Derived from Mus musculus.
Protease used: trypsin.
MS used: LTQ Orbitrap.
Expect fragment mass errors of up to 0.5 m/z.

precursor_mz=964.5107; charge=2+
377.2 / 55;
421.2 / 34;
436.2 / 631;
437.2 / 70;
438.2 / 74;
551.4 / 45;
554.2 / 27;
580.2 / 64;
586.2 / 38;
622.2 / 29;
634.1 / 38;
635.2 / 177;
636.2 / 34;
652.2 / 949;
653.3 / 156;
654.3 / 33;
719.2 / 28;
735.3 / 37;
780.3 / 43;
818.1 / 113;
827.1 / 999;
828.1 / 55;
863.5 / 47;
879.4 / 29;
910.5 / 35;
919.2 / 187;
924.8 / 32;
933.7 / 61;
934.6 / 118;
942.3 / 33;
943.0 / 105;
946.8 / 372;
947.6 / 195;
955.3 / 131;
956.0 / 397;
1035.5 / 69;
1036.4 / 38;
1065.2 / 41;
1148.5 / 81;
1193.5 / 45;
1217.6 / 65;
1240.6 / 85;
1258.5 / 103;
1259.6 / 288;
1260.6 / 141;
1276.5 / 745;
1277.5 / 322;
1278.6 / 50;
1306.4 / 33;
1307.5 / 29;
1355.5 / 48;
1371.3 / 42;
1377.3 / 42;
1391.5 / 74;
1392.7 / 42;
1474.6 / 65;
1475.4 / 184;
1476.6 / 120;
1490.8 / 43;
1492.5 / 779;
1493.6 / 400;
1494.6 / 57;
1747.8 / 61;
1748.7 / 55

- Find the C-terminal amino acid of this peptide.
  It is arginine (R).

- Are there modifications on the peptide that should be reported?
  Modified: yes (carbamidomethylation on C1, a heavy SILAC label on R3 and a heavy SILAC label on R17).

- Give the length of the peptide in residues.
  17 residues in total.

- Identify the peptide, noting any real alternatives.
  1. C(cam)DR(+6)VDQLTAQLADLAAR(+6) | confident

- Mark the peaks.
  {"421.2": "b3-NH3", "436.2": "y4", "437.2": "y4 isotope", "438.2": "b3", "551.4": "y5", "622.2": "y6", "634.1": "b5-H2O", "635.2": "b5-NH3", "636.2": "b5-NH3 isotope", "652.2": "b5", "653.3": "b5 isotope", "735.3": "y7", "780.3": "b6", "818.1": "y15-H2O 2+", "827.1": "y15 2+", "863.5": "y8", "934.6": "y9", "955.3": "precursor-H2O 2+", "1035.5": "y10", "1036.4": "y10 isotope", "1065.2": "b9", "1148.5": "y11", "1193.5": "b10", "1258.5": "y12-H2O", "1259.6": "y12-NH3", "1260.6": "y12-NH3 isotope", "1276.5": "y12", "1277.5": "y12 isotope", "1306.4": "b11", "1307.5": "b11 isotope", "1391.5": "y13", "1392.7": "y13 isotope", "1474.6": "b13-H2O", "1475.4": "b13-NH3", "1476.6": "b13-NH3 isotope", "1490.8": "y14", "1492.5": "b13", "1493.6": "b13 isotope", "1747.8": "b16", "1748.7": "b16 isotope"}

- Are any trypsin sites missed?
  None were missed.

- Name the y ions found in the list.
  y4, y5, y6, y7, y8, y9, y10, y11, y12, y13, y14 and y15.